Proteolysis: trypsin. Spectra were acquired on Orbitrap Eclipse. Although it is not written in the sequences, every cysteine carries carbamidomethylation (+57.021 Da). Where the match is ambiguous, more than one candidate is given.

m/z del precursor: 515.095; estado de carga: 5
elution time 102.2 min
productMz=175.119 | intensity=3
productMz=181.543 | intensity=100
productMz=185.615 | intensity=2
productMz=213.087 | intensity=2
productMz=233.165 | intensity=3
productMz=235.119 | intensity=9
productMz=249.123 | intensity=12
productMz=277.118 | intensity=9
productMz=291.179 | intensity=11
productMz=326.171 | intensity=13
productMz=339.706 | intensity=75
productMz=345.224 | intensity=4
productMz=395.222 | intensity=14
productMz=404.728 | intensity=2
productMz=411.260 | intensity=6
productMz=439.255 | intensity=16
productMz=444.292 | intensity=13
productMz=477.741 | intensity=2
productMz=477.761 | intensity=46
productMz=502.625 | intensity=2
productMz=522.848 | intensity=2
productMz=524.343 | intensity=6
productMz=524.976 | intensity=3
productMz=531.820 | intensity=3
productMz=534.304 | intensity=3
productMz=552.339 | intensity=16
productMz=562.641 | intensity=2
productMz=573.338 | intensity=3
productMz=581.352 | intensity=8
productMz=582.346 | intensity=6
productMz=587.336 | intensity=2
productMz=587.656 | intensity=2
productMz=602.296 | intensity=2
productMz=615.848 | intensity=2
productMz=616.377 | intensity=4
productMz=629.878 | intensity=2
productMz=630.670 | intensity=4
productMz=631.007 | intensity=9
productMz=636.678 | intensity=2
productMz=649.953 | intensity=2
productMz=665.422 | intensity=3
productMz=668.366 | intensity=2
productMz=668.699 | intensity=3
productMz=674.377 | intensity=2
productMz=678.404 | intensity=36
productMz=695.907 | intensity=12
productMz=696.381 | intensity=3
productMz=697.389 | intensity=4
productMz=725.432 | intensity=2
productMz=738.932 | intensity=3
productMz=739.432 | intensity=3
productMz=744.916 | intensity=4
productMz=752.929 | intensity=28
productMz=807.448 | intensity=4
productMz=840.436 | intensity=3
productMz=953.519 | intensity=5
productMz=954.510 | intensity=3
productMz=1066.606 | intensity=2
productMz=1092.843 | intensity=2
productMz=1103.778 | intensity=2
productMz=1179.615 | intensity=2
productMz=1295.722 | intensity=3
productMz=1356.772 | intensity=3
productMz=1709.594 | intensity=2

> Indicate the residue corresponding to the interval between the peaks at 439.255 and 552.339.
A residue mass of 113.084, that of leucine or isoleucine (L/I), matches the observed gap of 113.084.

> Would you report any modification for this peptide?
The answer is no.

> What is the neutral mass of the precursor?
Evaluating 5 × (m/z − 1.00728) gives 2570.439 Da.

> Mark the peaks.
y1 at 175.119, y3 at 345.224, y4 at 444.292, y5 at 581.352, y5++ at 291.179, y6 at 678.404, y6++ at 339.706, y7 at 807.448, y8 at 954.510, y8++ at 477.761, y9++ at 534.304, b3 at 326.171, b4 at 439.255, b5 at 552.339, b6 at 665.422, b9++ at 531.820, b10++ at 582.346, b12++ at 695.907, b13++ at 752.929, y7-H2O++ at 395.222, y12-NH3++ at 696.381, b10-H2O++ at 573.338, b11-H2O++ at 629.878, a4 at 411.260, a5 at 524.343, int PD at 213.087, int PH at 235.119, int FE-CO at 249.123, int FE at 277.118

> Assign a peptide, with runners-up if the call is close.
1. LPDLIIFLHTLNNIFEPHVAVR | 99%

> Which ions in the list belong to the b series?
b3, b4, b5, b6, b9, b10, b12 and b13.

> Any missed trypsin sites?
There are none.

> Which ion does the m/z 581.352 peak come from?
Identity of m/z 581.352: y5 - the last 5 residues (HVAVR), charge 1+.